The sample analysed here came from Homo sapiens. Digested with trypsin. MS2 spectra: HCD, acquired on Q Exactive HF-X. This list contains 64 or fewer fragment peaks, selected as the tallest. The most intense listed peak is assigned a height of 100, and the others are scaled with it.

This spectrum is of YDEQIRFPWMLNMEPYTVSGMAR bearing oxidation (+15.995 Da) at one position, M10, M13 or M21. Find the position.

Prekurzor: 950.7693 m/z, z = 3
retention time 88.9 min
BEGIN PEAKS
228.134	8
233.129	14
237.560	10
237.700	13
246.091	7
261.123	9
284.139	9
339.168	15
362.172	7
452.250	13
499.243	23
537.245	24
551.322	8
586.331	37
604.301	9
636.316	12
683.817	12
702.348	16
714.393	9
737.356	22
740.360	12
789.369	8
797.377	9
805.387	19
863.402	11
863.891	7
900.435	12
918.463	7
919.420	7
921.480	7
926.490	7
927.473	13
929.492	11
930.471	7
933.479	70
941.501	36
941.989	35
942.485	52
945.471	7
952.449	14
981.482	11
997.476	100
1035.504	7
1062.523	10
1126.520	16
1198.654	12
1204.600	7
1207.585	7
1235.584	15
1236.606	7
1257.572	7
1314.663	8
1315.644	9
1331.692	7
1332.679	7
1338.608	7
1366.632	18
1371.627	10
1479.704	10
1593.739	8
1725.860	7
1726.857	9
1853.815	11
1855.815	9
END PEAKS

Placement on M21 fits y9²⁺ at 499.243, y5 at 537.245 and y9 at 997.476; placement on M13 does not. A modification at M21 accounts for y9²⁺ at 499.243, y5 at 537.245 and y9 at 997.476, whereas one at M10 does not. Assigned site M21: YDEQIRFPWMLNMEPYTVSGM[Oxidation]AR.

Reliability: 99%
Assigned peaks:
362.172,int PYT
499.243,y9²⁺
537.245,y5
636.316,y6
683.817,b10²⁺
737.356,y7
740.360,b11²⁺
797.377,b12²⁺
805.387,b6
900.435,y8
933.479,y9-CH4SO
952.449,b7
997.476,y9
1062.523,y10-CH4SO
1126.520,y10
1207.585,a9
1235.584,b9
1257.572,y11
1338.608,b22²⁺
1366.632,b10
1371.627,y12
1479.704,b11
1593.739,b12
1853.815,b14